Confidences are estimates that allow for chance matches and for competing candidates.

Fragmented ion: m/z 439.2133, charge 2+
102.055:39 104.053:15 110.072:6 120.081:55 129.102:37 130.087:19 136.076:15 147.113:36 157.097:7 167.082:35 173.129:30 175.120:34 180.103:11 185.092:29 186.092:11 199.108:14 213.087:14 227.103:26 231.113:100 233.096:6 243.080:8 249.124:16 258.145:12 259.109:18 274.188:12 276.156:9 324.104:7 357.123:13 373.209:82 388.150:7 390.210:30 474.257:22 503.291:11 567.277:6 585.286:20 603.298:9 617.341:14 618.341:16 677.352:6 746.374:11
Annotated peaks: 175.120 y1 +R | 390.210 y3 +SQ | 503.291 y4 +L | 617.341 y5 +N | 243.080 b2-18 | 357.123 b3-18 | 102.055 a1 | 233.096 a2 | 104.053 immonium M
Proposed peptides:
  EMNLSQR: 0.95
PTMs: none | Chemical formula: C34H60N12O13S | Mass error: -0.3 ppm | Cleavages seen: 4 of 6 | Source protein: Probable ATP-dependent RNA helicase DHX37 (DHX37, Q8IY37) | Measured neutral mass: 876.412 Da | Stretches of unproven order: E1-M2, S5-Q6

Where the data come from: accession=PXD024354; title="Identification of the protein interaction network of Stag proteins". The analysed material came from Homo sapiens. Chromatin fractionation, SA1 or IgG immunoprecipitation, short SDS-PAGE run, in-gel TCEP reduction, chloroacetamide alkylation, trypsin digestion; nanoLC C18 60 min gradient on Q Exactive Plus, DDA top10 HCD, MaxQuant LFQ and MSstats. Experimental condition: strain: HCT116 RAD21-mAID-mClover OsTIR1; material: chromatin-bound protein immunoprecipitate. Enzyme: trypsin. Charge deconvolution was applied to those fragments whose charge was readable.